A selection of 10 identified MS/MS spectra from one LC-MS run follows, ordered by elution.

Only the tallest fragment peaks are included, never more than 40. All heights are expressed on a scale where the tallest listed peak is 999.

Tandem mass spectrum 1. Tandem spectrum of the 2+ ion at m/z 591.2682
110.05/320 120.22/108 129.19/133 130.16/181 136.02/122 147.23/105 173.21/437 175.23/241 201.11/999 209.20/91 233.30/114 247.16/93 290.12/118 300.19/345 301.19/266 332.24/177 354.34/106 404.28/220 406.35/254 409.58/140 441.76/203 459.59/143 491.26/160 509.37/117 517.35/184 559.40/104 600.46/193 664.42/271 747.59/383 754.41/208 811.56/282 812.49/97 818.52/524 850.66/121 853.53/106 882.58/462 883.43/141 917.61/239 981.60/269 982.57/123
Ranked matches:
1. AEVAM[Oxidation]M[Oxidation]LNDR: 99%
Mods: oxidation on M5 and oxidation on M6; Elemental formula: C46H80N14O18S2; Calculated mass: 1180.5216 Da; Backbone bonds with an ion: 8 of 9; Protein's organism: Deinococcus radiodurans; Observed mass: 1180.522 Da
Annotated peaks: 173.21 is a_2; 175.23 is y_1; 201.11 is b_2; 290.12 is y_2; 300.19 is b_3; 404.28 is y_3; 406.35 is y_6^2; 441.76 is y_7^2; 491.26 is y_8^2; 517.35 is y_4; 664.42 is y_5; 811.56 is y_6; 812.49 is y_6 iso1; 882.58 is y_7; 883.43 is y_7 iso1; 981.60 is y_8; 982.57 is y_8 iso1

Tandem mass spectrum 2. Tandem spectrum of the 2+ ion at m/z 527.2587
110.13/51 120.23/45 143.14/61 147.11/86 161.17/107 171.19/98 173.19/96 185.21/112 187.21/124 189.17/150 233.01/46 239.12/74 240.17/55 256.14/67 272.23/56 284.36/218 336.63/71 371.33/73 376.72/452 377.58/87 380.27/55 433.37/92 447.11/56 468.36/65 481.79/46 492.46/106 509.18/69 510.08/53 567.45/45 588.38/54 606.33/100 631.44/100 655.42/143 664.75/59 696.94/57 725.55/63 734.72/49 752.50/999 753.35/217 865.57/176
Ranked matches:
1. STLPYDTEK: 99%
Mods: none; Elemental formula: C46H72N10O18; Calculated mass: 1052.5026 Da; Backbone bonds with an ion: 5 of 8; Protein's organism: Deinococcus radiodurans; Observed mass: 1052.503 Da
Annotated peaks: 147.11 is y_1; 161.17 is a_2; 171.19 is b_2-H2O; 189.17 is b_2; 284.36 is b_3-H2O; 371.33 is a_4; 376.72 is y_6^2; 433.37 is y_7^2; 492.46 is y_4; 655.42 is y_5; 752.50 is y_6; 753.35 is y_6 iso1; 865.57 is y_7

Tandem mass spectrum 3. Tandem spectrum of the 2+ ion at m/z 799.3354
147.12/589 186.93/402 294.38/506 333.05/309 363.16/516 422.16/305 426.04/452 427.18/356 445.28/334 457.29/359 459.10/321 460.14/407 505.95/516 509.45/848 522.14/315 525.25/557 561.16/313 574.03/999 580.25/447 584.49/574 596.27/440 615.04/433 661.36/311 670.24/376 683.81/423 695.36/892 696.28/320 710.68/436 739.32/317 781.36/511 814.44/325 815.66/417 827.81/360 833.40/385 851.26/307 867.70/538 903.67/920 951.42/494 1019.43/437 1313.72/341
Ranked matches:
1. SATTEAGEGVADTGGM[Oxidation]Q: 90%
Mods: oxidation on M16; Elemental formula: C61H100N18O30S; Calculated mass: 1596.6573 Da; Backbone bonds with an ion: 5 of 16; Protein's organism: Deinococcus radiodurans; Observed mass: 1596.656 Da
Annotated peaks: 147.12 is y_1; 294.38 is y_2; 509.45 is y_5; 695.36 is y_7; 696.28 is y_7 iso1; 851.26 is y_9; 903.67 is b_10

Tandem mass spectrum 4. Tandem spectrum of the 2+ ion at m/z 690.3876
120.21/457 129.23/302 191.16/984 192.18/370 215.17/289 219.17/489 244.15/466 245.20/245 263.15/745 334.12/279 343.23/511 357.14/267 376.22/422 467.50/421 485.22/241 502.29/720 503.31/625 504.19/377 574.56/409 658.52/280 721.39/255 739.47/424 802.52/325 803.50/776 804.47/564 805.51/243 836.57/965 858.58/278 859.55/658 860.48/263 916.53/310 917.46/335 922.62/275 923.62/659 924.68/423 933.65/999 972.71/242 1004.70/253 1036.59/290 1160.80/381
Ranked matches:
1. VYLAPPPPAQAQK: 90%
Mods: none; Elemental formula: C65H102N16O17; Calculated mass: 1378.7609 Da; Backbone bonds with an ion: 5 of 12; Protein's organism: Deinococcus radiodurans; Observed mass: 1378.761 Da
Annotated peaks: 129.23 is y_1-H2O; 263.15 is b_2; 376.22 is b_3; 467.50 is y_9^2; 721.39 is y_7-H2O or b_7-NH3; 739.47 is y_7; 836.57 is y_8; 933.65 is y_9; 1004.70 is y_10

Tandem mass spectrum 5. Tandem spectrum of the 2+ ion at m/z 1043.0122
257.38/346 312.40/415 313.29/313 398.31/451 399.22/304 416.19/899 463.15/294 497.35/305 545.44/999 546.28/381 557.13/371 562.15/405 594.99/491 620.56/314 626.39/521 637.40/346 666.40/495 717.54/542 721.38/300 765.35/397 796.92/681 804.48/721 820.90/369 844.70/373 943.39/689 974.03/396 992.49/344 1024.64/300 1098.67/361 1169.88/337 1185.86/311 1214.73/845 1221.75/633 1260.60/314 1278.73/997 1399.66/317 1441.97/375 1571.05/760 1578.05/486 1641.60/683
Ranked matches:
1. VSGTVAEYGGATQM[Oxidation]TAPTVTK: 90%
Mods: oxidation on M14; Elemental formula: C88H145N23O33S; Calculated mass: 2084.0096 Da; Backbone bonds with an ion: 6 of 20; Protein's organism: Deinococcus radiodurans; Observed mass: 2084.010 Da
Annotated peaks: 497.35 is b_6-H2O; 545.44 is y_5; 546.28 is y_5 iso1; 626.39 is b_7-H2O; 717.54 is y_7; 721.38 is y_14^2; 992.49 is b_11 or y_9; 1221.75 is y_12; 1278.73 is y_13; 1441.97 is y_14; 1571.05 is y_15

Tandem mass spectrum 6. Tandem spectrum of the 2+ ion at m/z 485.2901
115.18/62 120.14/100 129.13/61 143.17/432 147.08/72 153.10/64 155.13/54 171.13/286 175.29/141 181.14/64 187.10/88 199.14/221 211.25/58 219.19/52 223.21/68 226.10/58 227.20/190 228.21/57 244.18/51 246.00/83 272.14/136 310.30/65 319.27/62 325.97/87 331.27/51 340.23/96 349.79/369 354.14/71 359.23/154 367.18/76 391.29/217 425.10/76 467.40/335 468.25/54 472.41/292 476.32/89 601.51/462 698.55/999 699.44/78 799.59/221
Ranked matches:
1. GLTPEILAR: 99%
Mods: none; Elemental formula: C43H76N12O13; Calculated mass: 968.5655 Da; Backbone bonds with an ion: 7 of 8; Protein's organism: Deinococcus radiodurans; Observed mass: 968.566 Da
Annotated peaks: 143.17 is a_2; 153.10 is b_2-H2O; 171.13 is b_2; 175.29 is y_1; 244.18 is a_3; 246.00 is y_2; 272.14 is b_3; 349.79 is y_6^2; 359.23 is y_3; 391.29 is y_7-H2O^2; 472.41 is y_4; 476.32 is prec-H2O^2; 601.51 is y_5; 698.55 is y_6; 699.44 is y_6 iso1; 799.59 is y_7

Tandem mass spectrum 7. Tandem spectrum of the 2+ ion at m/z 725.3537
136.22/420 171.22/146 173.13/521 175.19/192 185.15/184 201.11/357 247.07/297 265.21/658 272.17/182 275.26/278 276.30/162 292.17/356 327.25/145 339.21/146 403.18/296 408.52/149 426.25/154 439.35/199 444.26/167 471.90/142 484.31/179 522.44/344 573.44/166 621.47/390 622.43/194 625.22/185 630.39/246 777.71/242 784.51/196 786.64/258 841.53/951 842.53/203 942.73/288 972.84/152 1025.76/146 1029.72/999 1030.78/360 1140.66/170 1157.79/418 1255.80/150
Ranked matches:
1. EYQSTGYVFVTR: 99%
Mods: none; Elemental formula: C66H96N16O21; Calculated mass: 1448.6936 Da; Backbone bonds with an ion: 9 of 11; Protein's organism: Deinococcus radiodurans; Observed mass: 1448.693 Da
Annotated peaks: 136.22 is imm(Y); 175.19 is y_1; 265.21 is a_2; 275.26 is b_2-H2O; 276.30 is y_2; 403.18 is b_3-H2O; 471.90 is y_8^2; 522.44 is y_4; 621.47 is y_5; 622.43 is y_5 iso1; 784.51 is y_6; 841.53 is y_7; 842.53 is y_7 iso1; 942.73 is y_8; 1029.72 is y_9; 1030.78 is y_9 iso1; 1140.66 is y_10-NH3; 1157.79 is y_10

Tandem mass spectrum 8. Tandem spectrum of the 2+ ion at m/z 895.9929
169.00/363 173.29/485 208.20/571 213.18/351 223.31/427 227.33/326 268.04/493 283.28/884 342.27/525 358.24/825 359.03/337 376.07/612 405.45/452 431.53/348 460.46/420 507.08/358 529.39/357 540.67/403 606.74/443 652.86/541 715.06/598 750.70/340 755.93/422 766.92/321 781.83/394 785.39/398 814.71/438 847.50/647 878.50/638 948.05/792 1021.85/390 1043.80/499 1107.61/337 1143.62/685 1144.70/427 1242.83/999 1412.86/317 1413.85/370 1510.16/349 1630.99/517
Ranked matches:
1. APLPAVVTTQQGLNEPR: 90%
Mods: none; Elemental formula: C78H131N23O25; Calculated mass: 1789.9686 Da; Backbone bonds with an ion: 4 of 16; Protein's organism: Deinococcus radiodurans; Observed mass: 1789.971 Da
Annotated peaks: 169.00 is b_2; 1143.62 is y_10; 1144.70 is y_10 iso1; 1242.83 is y_11; 1412.86 is y_13

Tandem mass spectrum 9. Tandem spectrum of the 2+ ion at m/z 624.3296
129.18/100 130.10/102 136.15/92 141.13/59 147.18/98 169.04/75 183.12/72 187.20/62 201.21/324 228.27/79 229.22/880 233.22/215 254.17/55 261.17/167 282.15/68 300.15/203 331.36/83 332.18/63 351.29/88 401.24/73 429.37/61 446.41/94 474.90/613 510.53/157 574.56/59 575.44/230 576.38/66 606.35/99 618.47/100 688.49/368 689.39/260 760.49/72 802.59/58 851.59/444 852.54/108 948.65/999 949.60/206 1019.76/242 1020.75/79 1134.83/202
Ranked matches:
1. LDAPYLEDAIK: 99%
Mods: none; Elemental formula: C57H90N12O19; Calculated mass: 1246.6445 Da; Backbone bonds with an ion: 9 of 10; Protein's organism: Deinococcus radiodurans; Observed mass: 1246.645 Da
Annotated peaks: 129.18 is y_1-H2O; 136.15 is imm(Y); 147.18 is y_1; 201.21 is a_2; 229.22 is b_2; 282.15 is b_3-H2O; 300.15 is b_3; 331.36 is y_3; 429.37 is y_4-NH3; 446.41 is y_4; 474.90 is y_8^2; 510.53 is y_9^2; 575.44 is y_5; 576.38 is y_5 iso1; 688.49 is y_6; 802.59 is b_7; 851.59 is y_7; 852.54 is y_7 iso1; 948.65 is y_8; 949.60 is y_8 iso1; 1019.76 is y_9; 1020.75 is y_9 iso1; 1134.83 is y_10

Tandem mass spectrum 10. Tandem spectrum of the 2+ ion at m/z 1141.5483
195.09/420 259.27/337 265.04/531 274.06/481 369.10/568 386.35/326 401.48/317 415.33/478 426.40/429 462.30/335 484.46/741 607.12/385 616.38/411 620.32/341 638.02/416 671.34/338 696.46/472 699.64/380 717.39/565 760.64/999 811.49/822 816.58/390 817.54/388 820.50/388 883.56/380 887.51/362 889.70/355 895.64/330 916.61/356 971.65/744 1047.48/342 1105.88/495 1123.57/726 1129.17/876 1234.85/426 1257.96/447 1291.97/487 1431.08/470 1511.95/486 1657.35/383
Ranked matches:
1. [Gln->pyro-Glu]-QEQQEQEAAELQAVTAIAEGR: 90%
Mods: cyclisation to pyroglutamate on the N-terminus; Elemental formula: C94H152N28O38; Calculated mass: 2281.0822 Da; Backbone bonds with an ion: 7 of 20; Observed mass: 2281.082 Da
Annotated peaks: 369.10 is b_3; 616.38 is y_6; 717.39 is y_7; 816.58 is y_8; 883.56 is b_7; 887.51 is y_9; 1257.96 is y_12

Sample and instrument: Digestion of the proteins employed trypsin. How were the ions fragmented? By HCD. The fragment scans are low resolution (about ±0.5 m/z).